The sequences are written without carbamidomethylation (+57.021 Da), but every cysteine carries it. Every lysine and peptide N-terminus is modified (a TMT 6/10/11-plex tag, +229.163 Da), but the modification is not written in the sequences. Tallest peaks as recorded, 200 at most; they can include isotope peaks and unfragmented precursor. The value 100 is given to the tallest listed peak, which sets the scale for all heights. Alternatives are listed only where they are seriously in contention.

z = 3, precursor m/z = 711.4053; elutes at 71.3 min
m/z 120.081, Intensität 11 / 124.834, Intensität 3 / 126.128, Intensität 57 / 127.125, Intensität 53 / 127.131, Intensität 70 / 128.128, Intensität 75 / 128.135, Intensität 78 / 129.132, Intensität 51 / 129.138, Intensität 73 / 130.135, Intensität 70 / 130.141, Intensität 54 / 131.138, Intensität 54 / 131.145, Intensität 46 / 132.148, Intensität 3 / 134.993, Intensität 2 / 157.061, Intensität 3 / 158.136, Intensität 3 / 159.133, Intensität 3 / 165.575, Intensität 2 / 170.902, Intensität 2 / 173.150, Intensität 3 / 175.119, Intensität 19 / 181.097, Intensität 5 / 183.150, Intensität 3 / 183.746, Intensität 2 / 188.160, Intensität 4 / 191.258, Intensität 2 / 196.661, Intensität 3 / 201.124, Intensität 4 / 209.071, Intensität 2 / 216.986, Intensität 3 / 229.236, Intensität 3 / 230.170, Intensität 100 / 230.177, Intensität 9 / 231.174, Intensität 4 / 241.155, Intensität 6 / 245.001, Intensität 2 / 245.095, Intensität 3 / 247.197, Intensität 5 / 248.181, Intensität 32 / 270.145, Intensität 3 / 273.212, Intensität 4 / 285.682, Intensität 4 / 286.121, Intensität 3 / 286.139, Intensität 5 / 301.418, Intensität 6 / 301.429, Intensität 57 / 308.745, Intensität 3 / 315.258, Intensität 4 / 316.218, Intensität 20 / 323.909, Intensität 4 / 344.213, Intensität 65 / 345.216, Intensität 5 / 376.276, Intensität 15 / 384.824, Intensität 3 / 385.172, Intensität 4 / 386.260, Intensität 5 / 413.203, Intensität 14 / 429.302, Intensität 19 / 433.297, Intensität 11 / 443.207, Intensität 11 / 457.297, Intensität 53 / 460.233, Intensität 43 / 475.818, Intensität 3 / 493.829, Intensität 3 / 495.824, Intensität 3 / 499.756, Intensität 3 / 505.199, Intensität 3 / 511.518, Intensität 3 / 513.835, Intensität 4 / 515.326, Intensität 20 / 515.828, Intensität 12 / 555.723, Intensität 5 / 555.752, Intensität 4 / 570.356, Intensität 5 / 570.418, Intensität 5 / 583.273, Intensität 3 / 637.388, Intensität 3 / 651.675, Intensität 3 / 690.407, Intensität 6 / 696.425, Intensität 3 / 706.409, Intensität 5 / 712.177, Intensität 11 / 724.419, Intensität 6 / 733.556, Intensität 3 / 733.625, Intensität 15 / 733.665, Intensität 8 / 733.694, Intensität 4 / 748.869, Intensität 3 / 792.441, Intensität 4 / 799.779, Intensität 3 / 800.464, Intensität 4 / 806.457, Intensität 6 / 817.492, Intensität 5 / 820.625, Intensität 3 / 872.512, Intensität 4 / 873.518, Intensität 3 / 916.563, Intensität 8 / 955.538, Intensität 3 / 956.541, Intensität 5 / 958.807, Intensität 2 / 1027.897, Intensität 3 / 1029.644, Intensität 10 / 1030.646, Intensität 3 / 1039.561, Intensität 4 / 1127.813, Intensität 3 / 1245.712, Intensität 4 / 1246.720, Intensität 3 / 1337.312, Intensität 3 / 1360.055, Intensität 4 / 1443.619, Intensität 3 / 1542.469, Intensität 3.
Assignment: NLPM(+15.99)SVTDIVKPGMR
Match confidence: near certain, 99%
Chemical formula: C87[13C]8H164N22[15N]2O26S2 | Calculated monoisotopic mass: 2131.1899 Da | Precursor error: +1.9 ppm | Explained intensity: 73% | Bond coverage: 8 of 14 | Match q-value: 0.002 | Protein match: DnaJ homolog subfamily B member 4 (Dnajb4, Q9D832) | Organism: Mus musculus | Order taken from the database: P3-V6, T7-D8, P12-M14
Peak annotations:
intact tag: 230.170
tag reporter: 128.135
tag reporter: 128.128
tag reporter: 129.138
tag reporter: 127.131
tag reporter: 130.135
b1: 344.213
tag reporter: 126.128
tag reporter: 130.141
tag reporter: 131.138
b2: 457.297
tag reporter: 127.125
tag reporter: 129.132
tag reporter: 131.145
y4: 460.233
a1: 316.218
y7++: 515.326
y1: 175.119
a2: 429.302
y7++ iso1: 515.828
y4-NH3: 443.207
y7: 1029.644
y6: 916.563
b5-CH4SO: 724.419
y5: 817.492
b1 iso1: 345.216
int(IVK): 570.418
intact tag iso1: 231.174
y5-NH3: 800.464
y9: 1245.712
b8-CH4SO: 1039.561
b4-CH4SO: 637.388
y9 iso1: 1246.720
tag reporter iso1: 132.148
y7 iso1: 1030.646
int(PGM): 286.121

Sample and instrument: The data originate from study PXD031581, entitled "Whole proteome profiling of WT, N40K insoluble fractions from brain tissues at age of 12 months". The sample was prepared from Mus musculus. Recorded for this sample: run type: fraction series; material: hippocampus; time: 12 months of age; extract: RIPA-insoluble fraction (8 M urea, 2% SDS); tmt mix: wild type and N40K transgenic; fraction: 33. enzyme=trypsin. Run on Q Exactive HF, fragmented with HCD.